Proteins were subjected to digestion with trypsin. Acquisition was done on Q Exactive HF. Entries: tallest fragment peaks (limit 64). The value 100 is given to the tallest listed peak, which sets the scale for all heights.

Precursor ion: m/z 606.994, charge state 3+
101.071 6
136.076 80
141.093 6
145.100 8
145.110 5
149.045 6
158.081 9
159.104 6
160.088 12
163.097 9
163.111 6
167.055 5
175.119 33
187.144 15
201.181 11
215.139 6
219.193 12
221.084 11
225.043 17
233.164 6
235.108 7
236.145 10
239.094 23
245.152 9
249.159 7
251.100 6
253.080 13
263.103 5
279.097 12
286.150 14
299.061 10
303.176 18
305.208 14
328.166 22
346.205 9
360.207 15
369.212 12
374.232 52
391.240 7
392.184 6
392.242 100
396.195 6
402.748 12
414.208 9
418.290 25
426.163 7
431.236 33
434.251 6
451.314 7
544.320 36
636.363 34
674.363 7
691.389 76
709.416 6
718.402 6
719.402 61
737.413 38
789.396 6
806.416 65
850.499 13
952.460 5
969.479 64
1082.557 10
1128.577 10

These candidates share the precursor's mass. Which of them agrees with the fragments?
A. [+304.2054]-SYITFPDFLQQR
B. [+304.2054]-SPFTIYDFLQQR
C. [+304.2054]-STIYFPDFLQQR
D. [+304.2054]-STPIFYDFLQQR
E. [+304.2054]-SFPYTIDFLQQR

B, which is [+304.2054]-SPFTIYDFLQQR. Ion matches (b and y): 8 for A, 12 for B, 8 for C, 10 for D and 9 for E.

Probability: 0.99
Fragment matches:
175.119  y1
303.176  y2
431.236  y3
544.320  y4
691.389  y5
806.416  y6
969.479  y7
1082.557  y8
392.242  b1
636.363  b3
737.413  b4
850.499  b5
286.150  y2-NH3
414.208  y3-NH3
674.363  y5-NH3
789.396  y6-NH3
952.460  y7-NH3
719.402  b4-H2O
709.416  a4
187.144  TI-CO internal
215.139  TI internal
235.108  DF-CO internal
251.100  YD-CO internal
263.103  DF internal
279.097  YD internal
392.184  IYD internal
426.163  YDF internal
101.071  immonium Q
136.076  immonium Y